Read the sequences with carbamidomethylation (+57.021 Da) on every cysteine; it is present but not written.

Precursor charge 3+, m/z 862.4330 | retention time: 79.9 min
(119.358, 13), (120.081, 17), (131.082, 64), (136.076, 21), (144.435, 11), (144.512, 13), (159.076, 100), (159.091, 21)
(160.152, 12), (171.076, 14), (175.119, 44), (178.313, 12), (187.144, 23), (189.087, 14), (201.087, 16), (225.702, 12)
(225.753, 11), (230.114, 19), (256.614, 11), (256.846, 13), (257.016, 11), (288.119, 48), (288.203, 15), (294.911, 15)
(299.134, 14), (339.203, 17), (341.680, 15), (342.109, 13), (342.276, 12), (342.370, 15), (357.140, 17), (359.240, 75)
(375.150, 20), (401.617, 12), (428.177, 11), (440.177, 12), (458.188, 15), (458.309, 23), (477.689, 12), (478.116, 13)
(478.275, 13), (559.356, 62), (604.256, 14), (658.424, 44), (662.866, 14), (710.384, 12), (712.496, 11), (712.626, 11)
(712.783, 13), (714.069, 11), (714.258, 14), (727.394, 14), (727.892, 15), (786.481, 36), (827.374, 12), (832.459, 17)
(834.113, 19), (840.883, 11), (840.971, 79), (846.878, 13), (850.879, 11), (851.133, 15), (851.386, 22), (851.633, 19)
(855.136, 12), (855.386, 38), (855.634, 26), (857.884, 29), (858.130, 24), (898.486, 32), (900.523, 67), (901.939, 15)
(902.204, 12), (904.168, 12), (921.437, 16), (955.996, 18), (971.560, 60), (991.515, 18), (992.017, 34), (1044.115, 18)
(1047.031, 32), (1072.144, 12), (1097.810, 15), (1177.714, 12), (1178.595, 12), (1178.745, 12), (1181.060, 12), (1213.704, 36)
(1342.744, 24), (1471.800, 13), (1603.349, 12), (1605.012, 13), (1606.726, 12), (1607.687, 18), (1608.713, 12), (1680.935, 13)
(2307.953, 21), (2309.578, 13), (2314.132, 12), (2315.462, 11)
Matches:
* SAESTQADDPLQEK[+114.0429]ANQVTVALR (confidence 0.99)
Mass error: +1.7 ppm
Bond coverage: 18 of 22
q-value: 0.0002
Protein match: SEC20 (A0A0F7SLW6)
Protein positions: 124-146
Organism: Phaffia rhodozyma
Precursor neutral mass: 2584.277 Da
Order not shown by the fragments: S1-A2, T5-Q6, P10-Q12
Labelled peaks: a2 131.082 | b2 159.076 | internal ST-H2O 171.076 | y1 175.119 | internal ST 189.087 | internal AE 201.087 | internal TQ 230.114 | b3 288.119 | y2 288.203 | internal PLQ 339.203 | b4-H2O 357.140 | y3 359.240 | b4 375.150 | b5-H2O 458.188 | y4 458.309 | y5 559.356 | b6 604.256 | y6 658.424 | y11-H2O++ 662.866 | internal PLQEK[+114.0429] 710.384 | y12-NH3++ 727.394 | y12-NH3++ isotope 727.892 | y7 786.481 | y14-NH3++ 832.459 | y14++ 840.971 | y15++ 898.486 | y8 900.523 | y16++ 955.996 | y9 971.560 | y17++ 991.515 | y17++ isotope 992.017 | y18-NH3++ 1047.031 | y10 1213.704 | y11 1342.744 | y14 1680.935

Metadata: The biological source of the sample is Phaffia rhodozyma. Proteolytic enzyme: trypsin. Fragmentation: HCD; instrument: Q Exactive HF-X.